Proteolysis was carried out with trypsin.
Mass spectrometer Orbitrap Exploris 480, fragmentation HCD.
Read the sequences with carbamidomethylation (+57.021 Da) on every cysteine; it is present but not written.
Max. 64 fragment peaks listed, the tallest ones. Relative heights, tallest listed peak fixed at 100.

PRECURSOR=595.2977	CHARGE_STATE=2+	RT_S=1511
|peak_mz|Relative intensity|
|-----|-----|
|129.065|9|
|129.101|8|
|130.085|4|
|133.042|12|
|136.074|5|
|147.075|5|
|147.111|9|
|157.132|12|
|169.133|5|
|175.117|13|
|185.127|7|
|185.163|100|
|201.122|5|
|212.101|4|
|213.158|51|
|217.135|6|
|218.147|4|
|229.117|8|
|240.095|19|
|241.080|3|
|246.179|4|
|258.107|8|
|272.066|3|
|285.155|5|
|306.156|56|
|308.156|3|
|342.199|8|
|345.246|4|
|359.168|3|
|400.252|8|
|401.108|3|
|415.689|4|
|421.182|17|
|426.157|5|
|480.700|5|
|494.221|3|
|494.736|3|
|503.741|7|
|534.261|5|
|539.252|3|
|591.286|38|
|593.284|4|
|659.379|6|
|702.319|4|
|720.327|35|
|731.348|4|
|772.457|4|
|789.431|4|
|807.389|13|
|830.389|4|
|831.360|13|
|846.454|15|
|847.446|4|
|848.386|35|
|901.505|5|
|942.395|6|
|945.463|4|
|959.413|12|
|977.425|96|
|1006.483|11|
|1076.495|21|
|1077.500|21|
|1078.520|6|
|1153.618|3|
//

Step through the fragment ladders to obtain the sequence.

A precursor at m/z 595.2977 with charge 2+ means a neutral mass of 1188.581 Da.

y series from the C-terminal end, starting value H2O + H+ (19.018):
y1 175.117: +156.099 = R
y2 306.156: +131.039 = M
y3 421.182: +115.026 = D
y4 534.261: +113.079 = L/I
y5 591.286: +57.025 = G
y6 720.327: +129.041 = E
y7 848.386: +128.059 = Q
y8 977.425: +129.039 = E
y9 1076.495: +99.070 = V
Last y -> MH+ (whole peptide): 113.09 = L/I

Take a proton (1.007) as the start and read the b series from the N-terminus:
b2 213.158: +212.151 = a gap consistent with L/I + V
b3 342.199: +129.041 = E

The matching peptide is IVEQEGLDMR; 1188.581 Da is its calculated mass. Note that the steps do not separate L from I.

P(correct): 99%
Marked peaks: y1 at 175.117, a2 at 185.163, internal-VE-CO at 201.122, b2 at 213.158, internal-VE at 229.117, internal-EQ-H2O at 240.095, internal-EQ at 258.107, y2 at 306.156, b3 at 342.199, y7-H2O++ at 415.689, y3 at 421.182, y8-NH3++ at 480.700, y4 at 534.261, y5 at 591.286, y6-H2O at 702.319, y6 at 720.327, y7-NH3 at 831.360, y7 at 848.386, y8-H2O at 959.413, y8 at 977.425, y9 at 1076.495, y9 M+1 at 1077.500